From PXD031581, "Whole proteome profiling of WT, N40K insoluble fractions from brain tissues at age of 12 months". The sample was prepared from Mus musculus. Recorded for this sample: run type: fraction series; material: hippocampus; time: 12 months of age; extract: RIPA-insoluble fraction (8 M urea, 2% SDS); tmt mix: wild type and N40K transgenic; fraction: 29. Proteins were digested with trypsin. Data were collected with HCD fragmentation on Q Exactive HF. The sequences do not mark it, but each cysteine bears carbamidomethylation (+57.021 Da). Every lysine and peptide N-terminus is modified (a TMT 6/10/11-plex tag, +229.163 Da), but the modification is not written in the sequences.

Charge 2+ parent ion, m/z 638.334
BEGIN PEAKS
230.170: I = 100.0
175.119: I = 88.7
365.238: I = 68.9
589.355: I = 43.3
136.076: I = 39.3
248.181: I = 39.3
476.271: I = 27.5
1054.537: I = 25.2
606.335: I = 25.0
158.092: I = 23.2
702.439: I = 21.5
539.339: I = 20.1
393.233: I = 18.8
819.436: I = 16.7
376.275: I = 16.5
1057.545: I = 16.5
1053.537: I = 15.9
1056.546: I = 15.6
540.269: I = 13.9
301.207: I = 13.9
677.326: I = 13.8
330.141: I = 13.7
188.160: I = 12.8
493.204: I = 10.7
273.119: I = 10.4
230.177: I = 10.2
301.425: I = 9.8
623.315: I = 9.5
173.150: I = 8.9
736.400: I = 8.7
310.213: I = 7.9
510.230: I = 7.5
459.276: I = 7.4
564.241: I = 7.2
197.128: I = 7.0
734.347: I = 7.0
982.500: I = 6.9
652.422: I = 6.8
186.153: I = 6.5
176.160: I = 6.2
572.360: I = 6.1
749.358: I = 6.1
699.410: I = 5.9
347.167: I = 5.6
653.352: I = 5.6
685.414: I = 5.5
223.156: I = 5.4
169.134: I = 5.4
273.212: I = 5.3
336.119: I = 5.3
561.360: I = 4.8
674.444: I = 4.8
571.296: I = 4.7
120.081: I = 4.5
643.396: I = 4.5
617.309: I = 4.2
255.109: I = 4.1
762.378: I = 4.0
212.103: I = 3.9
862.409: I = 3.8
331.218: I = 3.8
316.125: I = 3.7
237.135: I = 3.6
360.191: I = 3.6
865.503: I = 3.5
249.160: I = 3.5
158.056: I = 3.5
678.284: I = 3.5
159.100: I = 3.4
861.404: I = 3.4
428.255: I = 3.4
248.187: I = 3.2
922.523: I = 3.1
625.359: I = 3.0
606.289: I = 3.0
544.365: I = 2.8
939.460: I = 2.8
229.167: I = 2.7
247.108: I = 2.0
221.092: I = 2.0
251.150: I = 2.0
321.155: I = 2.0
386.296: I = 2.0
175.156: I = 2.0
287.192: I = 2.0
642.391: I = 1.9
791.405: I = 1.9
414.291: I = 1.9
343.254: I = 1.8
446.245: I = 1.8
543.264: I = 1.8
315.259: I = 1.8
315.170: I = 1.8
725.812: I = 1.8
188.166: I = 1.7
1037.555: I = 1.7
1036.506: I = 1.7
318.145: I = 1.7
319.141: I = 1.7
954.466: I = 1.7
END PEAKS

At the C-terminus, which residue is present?
Arginine (R).

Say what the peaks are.
136.076 = imm Y, 158.092 = y1-NH3, 175.119 = y1, 230.170 = whole tag, 247.108 = y4-NH3^2, 273.119 = y2-NH3, 330.141 = y3-NH3, 336.119 = internal YGD, 347.167 = y3, 360.191 = y6-NH3^2, 365.238 = a1, 393.233 = b1, 476.271 = b2-CH4SO, 493.204 = y4-NH3, 510.230 = y4, 540.269 = b2, 589.355 = b3-CH4SO, 606.289 = y5-NH3, 606.335 = p-CH4SO^2, 623.315 = y5, 625.359 = a3, 653.352 = b3, 702.439 = b4-CH4SO, 736.400 = y6, 819.436 = y7-CH4SO, 865.503 = b5-CH4SO, 922.523 = b6-CH4SO, 1037.555 = b7-CH4SO

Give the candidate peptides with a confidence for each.
#1 YM(ox)LLYGDR [99%]